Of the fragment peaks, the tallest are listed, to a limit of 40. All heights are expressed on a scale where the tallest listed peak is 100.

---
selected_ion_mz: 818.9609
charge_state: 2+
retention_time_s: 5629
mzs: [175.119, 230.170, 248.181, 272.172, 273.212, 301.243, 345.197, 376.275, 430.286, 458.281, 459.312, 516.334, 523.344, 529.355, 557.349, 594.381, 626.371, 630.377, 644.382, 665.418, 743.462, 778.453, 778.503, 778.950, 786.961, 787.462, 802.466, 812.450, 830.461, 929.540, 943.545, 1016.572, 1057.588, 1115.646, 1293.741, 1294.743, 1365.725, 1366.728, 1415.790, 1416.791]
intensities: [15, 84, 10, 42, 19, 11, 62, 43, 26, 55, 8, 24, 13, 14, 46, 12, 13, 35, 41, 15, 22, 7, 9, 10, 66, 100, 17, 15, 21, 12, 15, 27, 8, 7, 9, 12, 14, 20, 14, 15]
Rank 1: [TMT6plex]-DLVSWINGM[Oxidation]K[TMT6plex]
ID confidence: 99%
Modifications: a TMT 6/10/11-plex tag on the N-terminus, oxidation on M9 and a TMT 6/10/11-plex tag on K10; Elemental formula: C68[13C]8H123N15[15N]2O20S; Calculated mass: 1635.9060 Da; Bonds covered: 8 of 9; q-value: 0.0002; Observed mass: 1635.907 Da; Order taken from the database: G8-M9
Ions assigned:
230.170: cleaved tag
345.197: b1
376.275: y1
430.286: a2
458.281: b2
459.312: y2-CH4SO
516.334: y3-CH4SO
529.355: a3
557.349: b3
626.371: b4-H2O
630.377: y4-CH4SO
644.382: b4
743.462: y5-CH4SO
786.961: parent-CH4SO 2+
787.462: parent-CH4SO 2+ 13C
802.466: a5
812.450: b5-H2O
830.461: b5
929.540: y6-CH4SO
943.545: b6
1016.572: y7-CH4SO
1057.588: b7
1115.646: y8-CH4SO

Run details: Organism: Drosophila melanogaster. Sample details: run type: fraction series; strain: w1118; material: thorax (skeletal muscle), male; mixed conditions: age 1 week and 8 weeks; fraction: 14. Enzyme: trypsin. Instrument used: Orbitrap Fusion. Fragmentation used: HCD.